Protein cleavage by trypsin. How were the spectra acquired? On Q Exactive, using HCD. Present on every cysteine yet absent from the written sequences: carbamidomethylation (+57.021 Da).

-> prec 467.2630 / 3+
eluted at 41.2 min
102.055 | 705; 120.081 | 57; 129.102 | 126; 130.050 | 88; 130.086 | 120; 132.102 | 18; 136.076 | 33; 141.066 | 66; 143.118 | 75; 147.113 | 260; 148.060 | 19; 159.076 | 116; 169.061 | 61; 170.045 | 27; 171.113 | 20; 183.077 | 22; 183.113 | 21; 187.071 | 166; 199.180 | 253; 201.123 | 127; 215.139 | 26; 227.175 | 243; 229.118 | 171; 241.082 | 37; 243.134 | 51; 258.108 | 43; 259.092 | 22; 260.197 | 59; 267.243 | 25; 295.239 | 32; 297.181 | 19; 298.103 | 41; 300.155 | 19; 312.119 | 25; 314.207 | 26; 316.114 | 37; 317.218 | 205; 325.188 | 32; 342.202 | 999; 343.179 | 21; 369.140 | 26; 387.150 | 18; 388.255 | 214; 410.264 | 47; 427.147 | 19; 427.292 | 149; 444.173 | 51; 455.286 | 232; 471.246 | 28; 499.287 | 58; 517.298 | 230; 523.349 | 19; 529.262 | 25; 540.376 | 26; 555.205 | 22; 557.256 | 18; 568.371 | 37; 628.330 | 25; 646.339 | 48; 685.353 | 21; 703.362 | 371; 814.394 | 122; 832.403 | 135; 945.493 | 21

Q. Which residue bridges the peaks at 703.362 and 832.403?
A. The gap comes to 129.041. The residue that fits is glutamate (E), residue mass 129.043.

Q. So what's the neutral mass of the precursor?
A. 1398.767 Da, which is the difference m/z − 1.00728 multiplied by 3.

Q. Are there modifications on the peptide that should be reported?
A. No, none to report.

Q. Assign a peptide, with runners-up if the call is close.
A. {"ILDLLEGEEAGIK": 0.99}

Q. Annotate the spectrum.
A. 147.113: y1; 260.197: y2; 317.218: y3; 388.255: y4; 517.298: y5; 646.339: y6; 703.362: y7; 832.403: y8; 945.493: y9; 227.175: b2; 342.202: b3; 455.286: b4; 568.371: b5; 129.102: y1-18; 130.086: y1-17; 499.287: y5-18; 628.330: y6-18; 685.353: y7-18; 343.179: y7-18^2; 814.394: y8-18; 199.180: a2; 314.207: a3; 427.292: a4; 540.376: a5; 143.118: internal-GI-28; 159.076: internal-EG-28; 169.061: internal-EG-18; 171.113: internal-GI; 187.071: internal-EG; 201.123: internal-LD-28; 215.139: internal-LE-28; 229.118: internal-LD; 241.082: internal-EE-18; 243.134: internal-LE; 258.108: internal-EAG; 259.092: internal-EE; 298.103: internal-EGE-18; 300.155: internal-LEG; 316.114: internal-EGE; 387.150: internal-GEEA; 471.246: internal-DLLE; 102.055: imm. E

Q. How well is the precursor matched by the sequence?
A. Theoretical m/z 467.2608; mass error +4.7 ppm.